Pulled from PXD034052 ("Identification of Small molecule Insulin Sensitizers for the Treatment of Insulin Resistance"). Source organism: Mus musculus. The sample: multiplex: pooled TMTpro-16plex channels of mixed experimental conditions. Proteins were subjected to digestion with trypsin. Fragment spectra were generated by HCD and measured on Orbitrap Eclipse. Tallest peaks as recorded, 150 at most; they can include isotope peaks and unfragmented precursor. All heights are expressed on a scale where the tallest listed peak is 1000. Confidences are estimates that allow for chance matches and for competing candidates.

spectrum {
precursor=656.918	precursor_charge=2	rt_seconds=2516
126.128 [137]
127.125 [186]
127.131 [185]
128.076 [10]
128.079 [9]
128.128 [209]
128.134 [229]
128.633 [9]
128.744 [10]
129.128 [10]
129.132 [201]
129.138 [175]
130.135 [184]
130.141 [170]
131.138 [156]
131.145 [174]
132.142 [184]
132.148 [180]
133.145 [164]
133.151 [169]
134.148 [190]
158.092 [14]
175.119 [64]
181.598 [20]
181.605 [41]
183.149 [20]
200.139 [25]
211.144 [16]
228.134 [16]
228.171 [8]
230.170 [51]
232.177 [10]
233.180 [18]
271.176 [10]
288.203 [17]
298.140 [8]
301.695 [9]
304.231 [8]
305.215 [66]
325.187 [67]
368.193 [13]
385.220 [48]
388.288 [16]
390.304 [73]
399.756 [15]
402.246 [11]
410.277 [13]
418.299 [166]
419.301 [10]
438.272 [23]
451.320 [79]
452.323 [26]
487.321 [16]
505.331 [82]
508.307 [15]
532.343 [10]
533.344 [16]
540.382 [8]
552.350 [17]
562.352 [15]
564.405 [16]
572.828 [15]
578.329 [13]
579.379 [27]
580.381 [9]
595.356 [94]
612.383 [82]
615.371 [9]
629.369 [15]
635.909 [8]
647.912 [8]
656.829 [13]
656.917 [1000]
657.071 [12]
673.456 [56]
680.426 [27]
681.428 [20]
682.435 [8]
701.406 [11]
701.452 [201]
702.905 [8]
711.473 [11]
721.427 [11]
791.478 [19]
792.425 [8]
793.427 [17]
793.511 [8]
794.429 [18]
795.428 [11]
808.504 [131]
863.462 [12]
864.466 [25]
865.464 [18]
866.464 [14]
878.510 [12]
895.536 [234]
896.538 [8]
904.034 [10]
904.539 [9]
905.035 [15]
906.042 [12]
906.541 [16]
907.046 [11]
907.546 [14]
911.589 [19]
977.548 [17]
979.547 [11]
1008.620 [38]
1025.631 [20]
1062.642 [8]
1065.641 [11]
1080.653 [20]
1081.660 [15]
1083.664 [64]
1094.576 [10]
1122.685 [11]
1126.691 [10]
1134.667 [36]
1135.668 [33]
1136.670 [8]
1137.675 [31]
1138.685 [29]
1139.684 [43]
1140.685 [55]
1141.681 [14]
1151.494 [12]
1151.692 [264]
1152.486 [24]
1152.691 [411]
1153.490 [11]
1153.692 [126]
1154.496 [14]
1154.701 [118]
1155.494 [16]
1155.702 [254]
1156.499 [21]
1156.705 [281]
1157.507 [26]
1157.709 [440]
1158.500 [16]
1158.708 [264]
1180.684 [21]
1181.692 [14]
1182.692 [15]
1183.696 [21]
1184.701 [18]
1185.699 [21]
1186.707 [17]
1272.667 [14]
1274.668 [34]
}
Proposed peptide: (tmtpro)-ISPVPINLR, probability 0.99
PTMs: a TMTpro tag on the N-terminus; Molecular formula: C54[13C]7H106N14[15N]2O15; Monoisotopic mass: 1311.8199 Da; Share of listed intensity explained: 58%; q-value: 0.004; Precursor neutral mass: 1311.821 Da; Peptide ends: one end was not made by the enzyme; Order taken from the database: P3-V4, P5-I6
Matched peaks:
126.128: tag reporter
127.125: tag reporter
127.131: tag reporter
128.128: tag reporter
128.134: tag reporter
129.128: tag reporter
129.132: tag reporter
129.138: tag reporter
130.135: tag reporter
130.141: tag reporter
131.138: tag reporter
131.145: tag reporter
132.142: tag reporter
132.148: tag reporter
133.145: tag reporter
133.151: tag reporter
134.148: tag reporter
158.092: y1-NH3+
175.119: y1+
271.176: y2-NH3+
288.203: y2+
305.215: intact tag
325.187: int PIN
385.220: y3-NH3+
390.304: a1+
402.246: y3+
418.299: b1+
419.301: b1+ M+1
438.272: int PINL
487.321: b2-H2O+
505.331: b2+
595.356: y5-NH3+
612.383: y5+
647.912: prec-H2O++
656.917: prec++
673.456: a4+
701.452: b4+
791.478: y7-NH3+
808.504: y7+
878.510: y8-NH3+
895.536: y8+
896.538: y8+ M+1
911.589: b6+
1025.631: b7+